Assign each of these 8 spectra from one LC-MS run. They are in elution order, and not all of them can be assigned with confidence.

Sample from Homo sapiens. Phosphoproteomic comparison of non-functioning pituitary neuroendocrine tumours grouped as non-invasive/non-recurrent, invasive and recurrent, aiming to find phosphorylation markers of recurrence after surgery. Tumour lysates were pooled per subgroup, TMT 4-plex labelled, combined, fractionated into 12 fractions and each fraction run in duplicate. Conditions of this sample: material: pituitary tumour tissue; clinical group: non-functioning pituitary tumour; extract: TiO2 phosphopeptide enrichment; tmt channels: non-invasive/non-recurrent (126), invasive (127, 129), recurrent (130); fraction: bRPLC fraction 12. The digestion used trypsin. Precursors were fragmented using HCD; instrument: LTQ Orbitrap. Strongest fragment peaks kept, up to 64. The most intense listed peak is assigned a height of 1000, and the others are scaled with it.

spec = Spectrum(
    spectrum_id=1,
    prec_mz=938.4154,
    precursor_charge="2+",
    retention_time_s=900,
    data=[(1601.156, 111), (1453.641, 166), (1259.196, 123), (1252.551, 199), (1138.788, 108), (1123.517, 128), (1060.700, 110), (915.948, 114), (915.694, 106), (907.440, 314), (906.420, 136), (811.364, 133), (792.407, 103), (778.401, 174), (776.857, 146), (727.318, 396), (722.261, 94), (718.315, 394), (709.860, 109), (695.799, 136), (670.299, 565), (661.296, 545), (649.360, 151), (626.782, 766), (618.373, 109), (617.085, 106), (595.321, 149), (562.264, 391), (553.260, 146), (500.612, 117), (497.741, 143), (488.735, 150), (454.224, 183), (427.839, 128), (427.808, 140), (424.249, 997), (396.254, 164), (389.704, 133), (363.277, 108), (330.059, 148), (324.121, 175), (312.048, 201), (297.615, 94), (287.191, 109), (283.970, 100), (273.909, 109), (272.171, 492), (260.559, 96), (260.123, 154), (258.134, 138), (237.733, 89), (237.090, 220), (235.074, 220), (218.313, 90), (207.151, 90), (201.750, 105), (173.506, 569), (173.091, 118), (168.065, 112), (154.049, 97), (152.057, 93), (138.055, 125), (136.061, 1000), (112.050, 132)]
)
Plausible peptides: {"[TMT6plex]-GHPQEESEESNVSM[Oxidation]A": 0.99}
Cleavages seen: 12 of 14; Peptide ends: one end was not made by the enzyme
Assigned peaks: y(2)-CH4SO 173.091, internal SM[Oxidation] 235.074, y(2) 237.090, y(3)-CH4SO 260.123, b(1) 287.191, y(3) 324.121, a(2) 396.254, b(2) 424.249, b(7)-H2O²⁺ 488.735, b(7)²⁺ 497.741, b(8)-H2O²⁺ 553.260, b(8)²⁺ 562.264, b(9)²⁺ 626.782, b(4) 649.360, b(10)-H2O²⁺ 661.296, b(10)²⁺ 670.299, b(11)-H2O²⁺ 718.315, b(11)²⁺ 727.318, b(12)²⁺ 776.857, b(5) 778.401, b(13)-H2O²⁺ 811.364, b(6) 907.440, b(8) 1123.517, b(9) 1252.551, b(11) 1453.641

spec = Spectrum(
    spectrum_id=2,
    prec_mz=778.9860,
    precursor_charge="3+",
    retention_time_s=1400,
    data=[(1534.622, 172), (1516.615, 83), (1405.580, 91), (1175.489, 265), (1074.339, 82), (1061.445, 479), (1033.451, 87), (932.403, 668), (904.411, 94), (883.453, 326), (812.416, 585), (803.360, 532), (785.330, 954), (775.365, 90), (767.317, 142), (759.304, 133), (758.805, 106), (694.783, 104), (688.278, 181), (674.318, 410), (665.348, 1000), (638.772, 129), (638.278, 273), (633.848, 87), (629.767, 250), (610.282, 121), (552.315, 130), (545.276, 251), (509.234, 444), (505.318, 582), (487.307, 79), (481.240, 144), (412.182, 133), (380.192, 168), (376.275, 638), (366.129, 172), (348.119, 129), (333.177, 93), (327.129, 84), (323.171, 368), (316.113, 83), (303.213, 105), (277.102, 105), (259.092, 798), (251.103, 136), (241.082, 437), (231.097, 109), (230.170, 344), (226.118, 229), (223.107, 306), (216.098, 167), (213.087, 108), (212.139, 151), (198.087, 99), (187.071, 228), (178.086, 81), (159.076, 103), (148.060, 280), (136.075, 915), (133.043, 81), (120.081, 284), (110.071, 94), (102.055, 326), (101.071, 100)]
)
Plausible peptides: {"YSDASDC[Carbamidomethyl]HGEDSQAFC[Carbamidomethyl]EK[TMT6plex]": 0.90}
Cleavages seen: 7 of 17
Assigned peaks: immonium Q 101.071, immonium E 102.055, immonium H 110.071, immonium F 120.081, immonium C(cam) 133.043, immonium Y 136.075, a(2) 223.107, cleaved tag 230.170, b(2) 251.103, y(3)²⁺ 333.177, b(3)-H2O 348.119, b(3) 366.129, y(1) 376.275, y(2)-H2O 487.307, y(2) 505.318, y(3) 665.348, y(4) 812.416, y(5) 883.453

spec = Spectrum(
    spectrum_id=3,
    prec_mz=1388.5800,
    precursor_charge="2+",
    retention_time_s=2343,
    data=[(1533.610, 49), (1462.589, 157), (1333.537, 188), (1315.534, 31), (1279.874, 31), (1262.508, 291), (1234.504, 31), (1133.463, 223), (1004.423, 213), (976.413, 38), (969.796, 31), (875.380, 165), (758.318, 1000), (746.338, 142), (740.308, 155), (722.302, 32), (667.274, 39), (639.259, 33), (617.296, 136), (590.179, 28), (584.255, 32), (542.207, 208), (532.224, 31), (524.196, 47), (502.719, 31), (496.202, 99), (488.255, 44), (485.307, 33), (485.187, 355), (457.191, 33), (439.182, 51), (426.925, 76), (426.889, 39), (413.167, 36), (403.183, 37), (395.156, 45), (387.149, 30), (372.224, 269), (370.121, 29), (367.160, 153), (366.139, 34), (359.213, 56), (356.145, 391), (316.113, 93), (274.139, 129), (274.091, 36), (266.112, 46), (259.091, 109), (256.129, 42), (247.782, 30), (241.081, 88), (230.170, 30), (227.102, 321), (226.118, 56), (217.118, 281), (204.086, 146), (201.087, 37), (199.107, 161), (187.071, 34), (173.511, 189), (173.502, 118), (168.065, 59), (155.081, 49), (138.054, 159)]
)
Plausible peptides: {"[TMT6plex]-EEEEEEEEEEASTEYGHQAHR": 0.75}
Assigned peaks: cleaved tag 230.170, b(1) 359.213, b(2) 488.255, b(3) 617.296, b(4) 746.338, b(5) 875.380, b(6) 1004.423, b(7) 1133.463, b(8) 1262.508

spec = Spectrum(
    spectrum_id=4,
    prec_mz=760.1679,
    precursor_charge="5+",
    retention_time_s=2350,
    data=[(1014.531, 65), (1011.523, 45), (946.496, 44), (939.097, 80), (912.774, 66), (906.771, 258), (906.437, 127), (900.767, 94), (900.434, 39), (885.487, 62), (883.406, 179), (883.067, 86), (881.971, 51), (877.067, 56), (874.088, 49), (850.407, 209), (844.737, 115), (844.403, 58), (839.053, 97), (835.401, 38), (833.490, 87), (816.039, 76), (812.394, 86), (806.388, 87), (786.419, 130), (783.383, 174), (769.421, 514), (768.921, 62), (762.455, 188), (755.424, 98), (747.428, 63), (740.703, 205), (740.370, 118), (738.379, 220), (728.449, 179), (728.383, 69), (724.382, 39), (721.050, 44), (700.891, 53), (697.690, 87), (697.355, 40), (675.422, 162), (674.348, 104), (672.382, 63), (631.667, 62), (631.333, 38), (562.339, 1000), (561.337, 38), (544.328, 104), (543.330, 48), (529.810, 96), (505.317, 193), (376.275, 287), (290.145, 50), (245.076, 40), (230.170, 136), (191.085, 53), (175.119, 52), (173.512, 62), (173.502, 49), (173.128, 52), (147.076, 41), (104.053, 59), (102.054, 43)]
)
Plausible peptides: {"[TMT6plex]-GGSLPSEEK[TMT6plex]GHPQEESEESNVS[Phospho]MASLGEK[TMT6plex]": 0.40, "[TMT6plex]-GGSLPSEEK[TMT6plex]GHPQEES[Phospho]EESNVSMASLGEK[TMT6plex]": 0.25, "[TMT6plex]-GGSLPSEEK[TMT6plex]GHPQEESEES[Phospho]NVSMASLGEK[TMT6plex]": 0.25}
The fragments leave the site open.
Assigned peaks, assuming the first: immonium E 102.054, immonium M 104.053, cleaved tag 230.170, y(1) 376.275, y(2) 505.317, b(4) 544.328, y(3) 562.339, b(14)³⁺ 631.333, b(14)³⁺+i 631.667, b(9)²⁺ 672.382, b(15)³⁺ 674.348, y(4) 675.422, b(10)²⁺ 700.891, y(5) 762.455, b(11)²⁺ 769.421, y(6) 833.490, b(13)²⁺ 881.971, b(14)²⁺ 946.496

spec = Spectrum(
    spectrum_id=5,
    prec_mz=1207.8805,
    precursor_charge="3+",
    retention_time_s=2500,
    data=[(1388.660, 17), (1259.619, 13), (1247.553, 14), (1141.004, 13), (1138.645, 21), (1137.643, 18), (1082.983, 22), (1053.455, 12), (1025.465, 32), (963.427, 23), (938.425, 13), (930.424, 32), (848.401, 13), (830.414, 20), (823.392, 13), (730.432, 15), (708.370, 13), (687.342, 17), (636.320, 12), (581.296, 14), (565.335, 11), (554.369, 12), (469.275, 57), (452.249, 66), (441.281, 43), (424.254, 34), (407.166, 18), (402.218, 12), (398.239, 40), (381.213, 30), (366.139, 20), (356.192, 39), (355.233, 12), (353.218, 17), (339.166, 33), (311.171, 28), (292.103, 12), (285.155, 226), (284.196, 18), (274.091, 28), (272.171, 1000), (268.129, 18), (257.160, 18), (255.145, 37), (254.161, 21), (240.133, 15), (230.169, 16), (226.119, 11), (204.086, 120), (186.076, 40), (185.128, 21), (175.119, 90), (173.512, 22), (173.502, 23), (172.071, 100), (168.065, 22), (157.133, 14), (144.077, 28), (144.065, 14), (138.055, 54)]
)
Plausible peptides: {"NGILAIEGTGSDVDDDMSGDEK[TMT6plex]QDNESNVDPR": 0.90}
Cleavages seen: 12 of 31
Assigned peaks: a(2) 144.077, internal LA-CO 157.133, b(2) 172.071, y(1) 175.119, internal LA 185.128, cleaved tag 230.169, y(2)-H2O 254.161, y(2)-NH3 255.145, a(3) 257.160, b(3)-NH3 268.129, y(2) 272.171, internal GIL 284.196, b(3) 285.155, internal GILA 355.233, b(4)-NH3 381.213, b(4) 398.239, a(5) 441.281, b(5)-NH3 452.249, b(5) 469.275, b(6)-NH3 565.335, y(6) 687.342, y(12)²⁺ 830.414, y(8) 930.424, y(16)²⁺ 1025.465, y(17)²⁺ 1082.983, y(20)²⁺ 1247.553

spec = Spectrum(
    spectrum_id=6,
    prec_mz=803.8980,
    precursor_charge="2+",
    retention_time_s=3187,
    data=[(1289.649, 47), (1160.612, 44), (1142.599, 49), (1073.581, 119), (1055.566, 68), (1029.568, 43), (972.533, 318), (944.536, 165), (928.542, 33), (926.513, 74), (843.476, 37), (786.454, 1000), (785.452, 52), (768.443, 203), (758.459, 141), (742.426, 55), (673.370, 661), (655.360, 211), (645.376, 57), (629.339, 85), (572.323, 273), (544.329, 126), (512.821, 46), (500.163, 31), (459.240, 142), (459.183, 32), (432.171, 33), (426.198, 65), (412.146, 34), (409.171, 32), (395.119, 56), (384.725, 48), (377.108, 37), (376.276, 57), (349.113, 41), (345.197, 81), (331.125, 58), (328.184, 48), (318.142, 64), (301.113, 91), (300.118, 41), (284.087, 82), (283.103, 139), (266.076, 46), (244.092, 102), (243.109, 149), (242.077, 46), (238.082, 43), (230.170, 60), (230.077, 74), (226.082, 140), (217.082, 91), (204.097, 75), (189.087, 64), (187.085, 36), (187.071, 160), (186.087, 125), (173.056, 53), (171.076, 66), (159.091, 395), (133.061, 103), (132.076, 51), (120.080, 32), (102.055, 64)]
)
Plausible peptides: {"[TMT6plex]-DNLTLWTSENQG": 0.99}
Cleavages seen: 10 of 11; Peptide ends: one end was not made by the enzyme
Assigned peaks: immonium E 102.055, immonium W 159.091, internal TS-H2O 171.076, y(2)-H2O 186.087, y(2)-NH3 187.071, internal TS 189.087, y(2) 204.097, internal SE 217.082, internal EN-H2O 226.082, cleaved tag 230.170, internal NQ 243.109, internal EN 244.092, y(3)-NH3 301.113, y(3) 318.142, internal SEN 331.125, b(1) 345.197, internal TSEN 432.171, internal SENQ 459.183, b(2) 459.240, a(3) 544.329, b(3) 572.323, a(4) 645.376, b(4)-H2O 655.360, b(4) 673.370, a(5) 758.459, b(5)-H2O 768.443, b(5) 786.454, a(6) 944.536, b(6) 972.533, b(7)-H2O 1055.566, b(7) 1073.581, b(8)-H2O 1142.599, b(8) 1160.612, b(9) 1289.649

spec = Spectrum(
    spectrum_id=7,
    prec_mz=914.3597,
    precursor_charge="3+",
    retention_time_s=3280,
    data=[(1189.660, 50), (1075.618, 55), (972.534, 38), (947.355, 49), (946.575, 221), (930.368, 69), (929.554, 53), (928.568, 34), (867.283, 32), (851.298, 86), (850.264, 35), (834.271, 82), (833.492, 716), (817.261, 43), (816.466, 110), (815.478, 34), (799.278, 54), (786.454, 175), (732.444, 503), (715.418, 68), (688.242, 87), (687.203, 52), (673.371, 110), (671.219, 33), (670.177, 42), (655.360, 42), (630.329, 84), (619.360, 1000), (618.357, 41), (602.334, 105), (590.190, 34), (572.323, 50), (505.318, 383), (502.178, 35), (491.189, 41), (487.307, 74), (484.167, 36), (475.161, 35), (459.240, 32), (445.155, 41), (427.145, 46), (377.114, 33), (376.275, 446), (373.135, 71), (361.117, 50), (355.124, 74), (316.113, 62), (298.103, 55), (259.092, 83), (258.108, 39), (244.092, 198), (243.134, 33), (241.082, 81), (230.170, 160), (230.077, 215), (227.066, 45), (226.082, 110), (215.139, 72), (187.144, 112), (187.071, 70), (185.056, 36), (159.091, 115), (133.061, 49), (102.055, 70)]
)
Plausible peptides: {"[TMT6plex]-DNLTLWT[Phospho]S[Phospho]ENQGDEGDAGEGEN at M+1": 0.60}
Assigned peaks: immonium E 102.055, y(1) 133.061, immonium W 159.091, cleaved tag 230.170, y(2)-H2O 244.092, b(2) 459.240, b(3) 572.323, b(4)-H2O 655.360, b(4) 673.371, b(5) 786.454, b(6) 972.534

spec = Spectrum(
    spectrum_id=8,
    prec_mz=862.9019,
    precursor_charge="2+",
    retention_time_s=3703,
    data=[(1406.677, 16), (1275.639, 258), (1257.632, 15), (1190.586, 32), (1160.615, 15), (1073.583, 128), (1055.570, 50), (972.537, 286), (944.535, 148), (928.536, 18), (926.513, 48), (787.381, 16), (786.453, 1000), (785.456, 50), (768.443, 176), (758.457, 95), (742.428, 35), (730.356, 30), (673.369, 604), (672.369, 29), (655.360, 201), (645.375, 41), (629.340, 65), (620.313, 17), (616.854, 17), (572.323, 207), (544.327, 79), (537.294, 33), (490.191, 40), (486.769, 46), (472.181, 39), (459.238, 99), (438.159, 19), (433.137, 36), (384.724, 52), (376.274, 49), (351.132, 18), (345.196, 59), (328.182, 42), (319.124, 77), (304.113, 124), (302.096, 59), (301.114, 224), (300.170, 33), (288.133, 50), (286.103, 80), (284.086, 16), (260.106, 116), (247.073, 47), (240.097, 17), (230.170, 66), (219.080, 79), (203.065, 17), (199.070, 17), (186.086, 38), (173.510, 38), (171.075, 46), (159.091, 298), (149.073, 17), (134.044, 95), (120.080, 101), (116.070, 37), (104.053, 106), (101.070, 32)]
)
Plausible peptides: {"[TMT6plex]-DNLTLWTSDMQGD": 0.99}
Cleavages seen: 11 of 12; Peptide ends: one end was not made by the enzyme
Assigned peaks: immonium Q 101.070, immonium M 104.053, y(1) 134.044, immonium W 159.091, internal QG 186.086, internal SD 203.065, internal DM-CO 219.080, cleaved tag 230.170, internal DM 247.073, internal MQ 260.106, internal TSD-H2O 286.103, internal WT 288.133, internal LW 300.170, y(3)-H2O 301.114, y(3)-NH3 302.096, internal TSD 304.113, y(3) 319.124, b(1) 345.196, y(4)-NH3 433.137, b(2) 459.238, internal WTSD 490.191, a(3) 544.327, b(3) 572.323, a(4) 645.375, b(4)-H2O 655.360, b(4) 673.369, a(5) 758.457, b(5)-H2O 768.443, b(5) 786.453, a(6) 944.535, b(6) 972.537, b(7)-H2O 1055.570, b(7) 1073.583, b(8) 1160.615, b(9)-H2O 1257.632, b(9) 1275.639, b(10) 1406.677